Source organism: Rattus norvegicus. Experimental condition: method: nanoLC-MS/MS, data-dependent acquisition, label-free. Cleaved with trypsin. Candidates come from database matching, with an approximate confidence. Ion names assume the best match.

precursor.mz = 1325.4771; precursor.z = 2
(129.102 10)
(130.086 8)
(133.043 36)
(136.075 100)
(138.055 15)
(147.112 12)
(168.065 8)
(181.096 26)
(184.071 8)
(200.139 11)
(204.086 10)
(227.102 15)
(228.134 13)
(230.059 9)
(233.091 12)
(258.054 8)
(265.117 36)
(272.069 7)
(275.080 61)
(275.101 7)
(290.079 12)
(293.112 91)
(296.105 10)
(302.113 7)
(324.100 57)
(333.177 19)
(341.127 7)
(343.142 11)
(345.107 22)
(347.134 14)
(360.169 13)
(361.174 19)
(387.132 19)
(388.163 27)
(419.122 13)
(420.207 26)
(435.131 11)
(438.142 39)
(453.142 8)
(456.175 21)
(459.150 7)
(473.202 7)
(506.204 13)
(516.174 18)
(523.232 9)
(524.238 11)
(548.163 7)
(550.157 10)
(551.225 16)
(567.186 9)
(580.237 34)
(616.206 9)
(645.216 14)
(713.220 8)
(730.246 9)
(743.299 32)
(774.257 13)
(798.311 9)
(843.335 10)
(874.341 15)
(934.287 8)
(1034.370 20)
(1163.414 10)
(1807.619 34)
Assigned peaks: 147.112 [y1 +K], 333.177 [y3 +GE], 420.207 [y4 +S], 580.237 [y5 +C[Carbamidomethyl]], 743.299 [y6 +Y], 874.341 [y7 +M], 1034.370 [y8 +C[Carbamidomethyl]], 1163.414 [y9 +E], 1807.619 [y14], 293.112 [b2 +YE], 456.175 [b3 +Y], 616.206 [b4 +C[Carbamidomethyl]], 730.246 [b5 +N], 843.335 [b6 +I], 129.102 [y1-18], 130.086 [y1-17], 275.101 [b2-18], 713.220 [b5-17], 265.117 [a2], 200.139 [int. NI-28], 227.102 [int. PE], 228.134 [int. NI], 272.069 [int. EC[Carbamidomethyl]-18], 275.080 [int. C[Carbamidomethyl]N], 290.079 [int. EC[Carbamidomethyl]], 296.105 [int. YC[Carbamidomethyl]-28], 324.100 [int. YC[Carbamidomethyl]], 387.132 [int. PEC[Carbamidomethyl]], 388.163 [int. C[Carbamidomethyl]NI], 419.122 [int. EC[Carbamidomethyl]E], 435.131 [int. EYC[Carbamidomethyl]-18], 438.142 [int. YC[Carbamidomethyl]N], 453.142 [int. EYC[Carbamidomethyl]], 516.174 [int. PEC[Carbamidomethyl]E], 548.163 [int. EC[Carbamidomethyl]EE], 551.225 [int. YC[Carbamidomethyl]NI], 567.186 [int. EYC[Carbamidomethyl]N], 645.216 [int. PEC[Carbamidomethyl]EE], 774.257 [int. PEC[Carbamidomethyl]EEE], 133.043 [imm. C(cam)], 136.075 [imm. Y]
Best hit: YEYC[Carbamidomethyl]NIPEC[Carbamidomethyl]EEEC[Carbamidomethyl]MYC[Carbamidomethyl]SGEK 99%
Calculated mass: 2648.9474 Da
Precursor error: -2.9 ppm
Share of listed intensity explained: 78%
Cleavages seen: 13 of 19
Protein match: Plasminogen (Plg, Q01177)
Protein positions: 173-192
Taxon: Rattus norvegicus